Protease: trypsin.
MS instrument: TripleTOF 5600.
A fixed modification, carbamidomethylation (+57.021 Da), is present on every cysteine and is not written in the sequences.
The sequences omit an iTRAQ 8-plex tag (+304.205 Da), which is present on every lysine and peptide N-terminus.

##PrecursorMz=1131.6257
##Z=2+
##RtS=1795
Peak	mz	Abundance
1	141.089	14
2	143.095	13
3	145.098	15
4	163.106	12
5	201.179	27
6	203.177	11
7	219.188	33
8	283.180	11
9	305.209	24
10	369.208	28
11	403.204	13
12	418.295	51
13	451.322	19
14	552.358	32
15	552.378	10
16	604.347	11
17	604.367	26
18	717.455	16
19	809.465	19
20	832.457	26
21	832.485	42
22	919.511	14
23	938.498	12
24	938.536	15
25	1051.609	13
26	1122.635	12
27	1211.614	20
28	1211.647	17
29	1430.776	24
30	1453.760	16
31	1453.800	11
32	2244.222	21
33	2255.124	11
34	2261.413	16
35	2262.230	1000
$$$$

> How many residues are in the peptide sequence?
The peptide is 15 residues long.

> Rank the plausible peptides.
LGELDSYEIEGAETK
How sure: 0.99
Other contenders: none found

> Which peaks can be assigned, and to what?
418.295: b1, 832.485: b5, 552.358: y2, 604.367: b3, 1211.614: b8, 451.322: y1, 809.465: y5, 717.455: b4, 1453.760: b10, 919.511: b6, 1051.609: y7, 938.498: y6

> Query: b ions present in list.
b1, b3, b4, b5, b6, b8 and b10.

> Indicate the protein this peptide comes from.
ATP synthase subunit gamma (Ahy_A10g047851, A0A445B3M2), residues 230 to 244; it is shared, with other genes numbering 1.

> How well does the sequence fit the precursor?
The theoretical value, m/z 1131.6017, yields a relative error of +21.2 ppm.